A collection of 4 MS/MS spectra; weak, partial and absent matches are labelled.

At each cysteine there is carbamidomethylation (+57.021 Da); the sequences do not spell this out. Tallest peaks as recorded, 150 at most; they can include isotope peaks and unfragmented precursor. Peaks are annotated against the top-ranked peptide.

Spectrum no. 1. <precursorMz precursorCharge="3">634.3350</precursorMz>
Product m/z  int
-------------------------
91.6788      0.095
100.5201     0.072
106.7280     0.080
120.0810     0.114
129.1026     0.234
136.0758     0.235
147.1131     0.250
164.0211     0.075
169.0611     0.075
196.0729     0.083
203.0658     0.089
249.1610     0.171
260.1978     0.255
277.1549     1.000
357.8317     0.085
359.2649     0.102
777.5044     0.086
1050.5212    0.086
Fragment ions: y1 +K (147.1131), y2 +I (260.1978), y3 +V (359.2649), b2 +IY (277.1549), y1-H2O (129.1026), a2 (249.1610), Y immonium (136.0758)
Call: IYSEGSSLTSPLGSYVIK - low

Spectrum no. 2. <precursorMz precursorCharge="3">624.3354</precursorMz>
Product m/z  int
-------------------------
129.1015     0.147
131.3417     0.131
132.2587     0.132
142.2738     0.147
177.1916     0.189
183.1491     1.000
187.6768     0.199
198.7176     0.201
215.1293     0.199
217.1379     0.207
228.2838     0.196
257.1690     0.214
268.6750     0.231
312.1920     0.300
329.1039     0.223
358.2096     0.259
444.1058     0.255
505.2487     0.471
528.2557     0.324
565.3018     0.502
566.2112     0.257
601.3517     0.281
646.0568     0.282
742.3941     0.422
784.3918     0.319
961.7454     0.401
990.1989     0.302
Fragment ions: y4 (528.2557), y6 +LT (742.3941), b3 +MLL (358.2096), b4 +M(+15.99) (505.2487), y1-H2O (129.1015), y5-CH4SO (565.3018), a2 (217.1379), PLT internal (312.1920)
Call: MLLM(+15.99)MGLLLPLTYAM(+15.99)K - low or M(+15.99)LLMMGLLLPLTYAM(+15.99)K - very low or MLLMM(+15.99)GLLLPLTYAM(+15.99)K - very low
The site of the modification is ambiguous.
Taxon: Mus musculus

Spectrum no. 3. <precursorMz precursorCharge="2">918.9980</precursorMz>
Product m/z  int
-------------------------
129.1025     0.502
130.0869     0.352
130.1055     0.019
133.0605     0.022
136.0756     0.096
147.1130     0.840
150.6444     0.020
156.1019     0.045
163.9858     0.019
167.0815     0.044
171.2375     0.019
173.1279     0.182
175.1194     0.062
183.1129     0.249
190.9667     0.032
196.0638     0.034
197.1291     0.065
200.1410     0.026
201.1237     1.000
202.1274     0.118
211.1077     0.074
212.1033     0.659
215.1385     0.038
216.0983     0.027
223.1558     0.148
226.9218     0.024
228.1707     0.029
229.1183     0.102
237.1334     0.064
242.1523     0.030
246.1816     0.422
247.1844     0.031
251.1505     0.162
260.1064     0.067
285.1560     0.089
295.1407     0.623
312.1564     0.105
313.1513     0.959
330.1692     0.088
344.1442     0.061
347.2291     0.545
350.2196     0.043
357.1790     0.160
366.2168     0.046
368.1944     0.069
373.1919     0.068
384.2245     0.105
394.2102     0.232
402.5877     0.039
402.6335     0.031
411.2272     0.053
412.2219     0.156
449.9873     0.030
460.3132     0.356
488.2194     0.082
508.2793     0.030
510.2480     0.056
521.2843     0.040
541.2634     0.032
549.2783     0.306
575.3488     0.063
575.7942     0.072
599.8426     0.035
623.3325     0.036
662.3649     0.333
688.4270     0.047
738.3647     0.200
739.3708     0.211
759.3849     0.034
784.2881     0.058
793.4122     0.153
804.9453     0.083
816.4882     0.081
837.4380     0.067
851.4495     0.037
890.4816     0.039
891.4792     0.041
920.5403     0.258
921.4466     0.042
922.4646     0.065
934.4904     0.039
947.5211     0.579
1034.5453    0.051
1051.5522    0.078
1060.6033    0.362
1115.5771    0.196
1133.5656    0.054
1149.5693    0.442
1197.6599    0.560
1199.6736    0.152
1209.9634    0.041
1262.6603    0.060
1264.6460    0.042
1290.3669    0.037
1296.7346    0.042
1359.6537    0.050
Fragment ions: y1 +K (147.1130), y2 +V (246.1816), y3 +T (347.2291), y4 +I (460.3132), y5 +D (575.3488), y6 +L (688.4270), y7 +Q (816.4882), y8 +M (947.5211), y9 +L (1060.6033), y10 +H (1197.6599), y11 +V (1296.7346), y14++ +PNT (804.9453), b2 +EV (229.1183), b5 +PNT (541.2634), b8 +VHL (890.4816), b10 +MQ (1149.5693), b11 +L (1262.6603), y1-H2O (129.1025), y1-NH3 (130.0869), y2-H2O (228.1707), b2-H2O (211.1077), b7-H2O (759.3849), b15-NH3++ (837.4380), a2 (201.1237), VP internal (197.1291), PN internal (212.1033), IT internal (215.1385), NT internal (216.0983), HL-CO internal (223.1558), VH internal (237.1334), QL internal (242.1523), HL internal (251.1505), MQ internal (260.1064), PNT-H2O internal (295.1407), DIT-H2O internal (312.1564), PNT internal (313.1513), DIT internal (330.1692), VHL internal (350.2196), QLD internal (357.1790), LMQ internal (373.1919), VPNT internal (412.2219), MQLD internal (488.2194), HLMQ internal (510.2480), PNTVH internal (549.2783), PNTVHL internal (662.3649), y1-H2O M+1 (130.1055), a2 M+1 (202.1274), y2 M+1 (247.1844), b8 M+1 (891.4792)
Call: EVPNTVHLMQLDITVK - very high
Modifications: none
Molecular formula: C81H137N21O25S
Monoisotopic mass: 1835.9815 Da
Taxon: Mus musculus

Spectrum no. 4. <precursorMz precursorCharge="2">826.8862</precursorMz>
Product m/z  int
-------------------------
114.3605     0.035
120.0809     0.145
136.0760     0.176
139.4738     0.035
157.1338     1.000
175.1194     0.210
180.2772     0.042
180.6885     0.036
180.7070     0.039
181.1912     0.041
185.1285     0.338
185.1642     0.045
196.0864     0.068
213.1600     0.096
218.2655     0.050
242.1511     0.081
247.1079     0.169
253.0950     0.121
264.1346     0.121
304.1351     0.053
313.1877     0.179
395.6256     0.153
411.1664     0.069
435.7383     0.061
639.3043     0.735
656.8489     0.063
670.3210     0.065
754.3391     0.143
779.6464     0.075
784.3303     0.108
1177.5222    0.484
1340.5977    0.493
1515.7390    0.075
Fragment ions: y1 +R (175.1194), y4 +WMF (639.3043), y5 +D (754.3391), y10 (1177.5222), y11 +Y (1340.5977), b2 +AI (185.1285), b3 +Q (313.1877), a2 (157.1338), IQ internal (242.1511), HD internal (253.0950), SAHD internal (411.1664), F immonium (120.0809), Y immonium (136.0760)
Call: AIQYGASAHDWMFR - high
Modifications: none
Molecular formula: C75H105N21O20S
Monoisotopic mass: 1651.7565 Da
Taxon: Mus musculus

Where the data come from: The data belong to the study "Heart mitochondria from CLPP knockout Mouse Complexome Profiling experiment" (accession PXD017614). The sample under study is from Mus musculus. Digestion enzyme: trypsin. The peptides were measured on Q Exactive. These are deconvoluted peaks, so an ion of higher charge, the precursor included, can appear at its 1+ m/z.